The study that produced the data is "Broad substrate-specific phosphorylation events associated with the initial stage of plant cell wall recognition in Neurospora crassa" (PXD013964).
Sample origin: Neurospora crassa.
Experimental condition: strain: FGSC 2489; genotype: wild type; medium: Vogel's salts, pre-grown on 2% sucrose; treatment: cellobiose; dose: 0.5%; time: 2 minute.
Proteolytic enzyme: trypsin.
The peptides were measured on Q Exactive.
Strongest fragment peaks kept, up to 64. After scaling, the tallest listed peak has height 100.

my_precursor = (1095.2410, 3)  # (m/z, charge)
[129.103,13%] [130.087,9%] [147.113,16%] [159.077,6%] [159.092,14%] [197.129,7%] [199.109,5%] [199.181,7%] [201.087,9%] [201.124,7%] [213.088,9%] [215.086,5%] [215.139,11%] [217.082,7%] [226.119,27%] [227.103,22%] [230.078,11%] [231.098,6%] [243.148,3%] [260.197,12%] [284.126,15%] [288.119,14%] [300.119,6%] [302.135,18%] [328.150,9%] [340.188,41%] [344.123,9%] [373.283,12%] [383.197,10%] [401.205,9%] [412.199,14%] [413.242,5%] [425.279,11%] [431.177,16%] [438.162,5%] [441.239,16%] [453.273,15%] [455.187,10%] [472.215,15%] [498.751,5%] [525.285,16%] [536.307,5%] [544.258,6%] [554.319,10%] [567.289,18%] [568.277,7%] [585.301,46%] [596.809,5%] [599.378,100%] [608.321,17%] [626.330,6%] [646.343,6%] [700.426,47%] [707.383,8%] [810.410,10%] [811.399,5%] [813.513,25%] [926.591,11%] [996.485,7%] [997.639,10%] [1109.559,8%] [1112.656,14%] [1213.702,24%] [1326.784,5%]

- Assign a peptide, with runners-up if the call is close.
  DNNKLPQWLTVMTESAEITDALLTPELIK [99%]

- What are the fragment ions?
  [(129.103, "y1-18"), (130.087, "y1-17"), (147.113, "y1"), (159.077, "internal-SA"), (159.092, "immonium W"), (197.129, "internal-LT-18"), (199.109, "internal-TP"), (201.087, "internal-AE"), (201.124, "internal-TV"), (213.088, "internal-TE-18"), (215.139, "internal-LT"), (217.082, "internal-ES"), (226.119, "internal-PQ"), (227.103, "internal-PE"), (230.078, "b2"), (231.098, "internal-TE"), (243.148, "y4-17(2+)"), (260.197, "y2"), (288.119, "internal-ESA"), (328.150, "internal-TPE"), (340.188, "internal-PEL"), (344.123, "b3"), (373.283, "y3"), (401.205, "internal-SAEI"), (412.199, "internal-PQW"), (413.242, "internal-DALL"), (425.279, "internal-LLTP"), (453.273, "internal-PELI"), (455.187, "b4-17"), (472.215, "b4"), (498.751, "b8(2+)"), (525.285, "internal-LPQW"), (567.289, "b5-18"), (568.277, "b5-17"), (585.301, "b5"), (596.809, "b10-18(2+)"), (599.378, "y5"), (626.330, "internal-PQWLT"), (646.343, "b11-18(2+)"), (700.426, "y6"), (810.410, "b7"), (813.513, "y7"), (926.591, "y8"), (996.485, "b8"), (997.639, "y9"), (1109.559, "b9"), (1112.656, "y10"), (1213.702, "y11"), (1326.784, "y12")]

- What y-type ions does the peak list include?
  y1, y2, y3, y5, y6, y7, y8, y9, y10, y11 and y12.

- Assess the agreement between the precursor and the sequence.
  Since the calculated m/z is 1095.2425, the error works out to -1.4 ppm.

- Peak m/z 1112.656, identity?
  The signal at m/z 1112.656 is annotated y10: the last 10 residues (DALLTPELIK), charge 1+.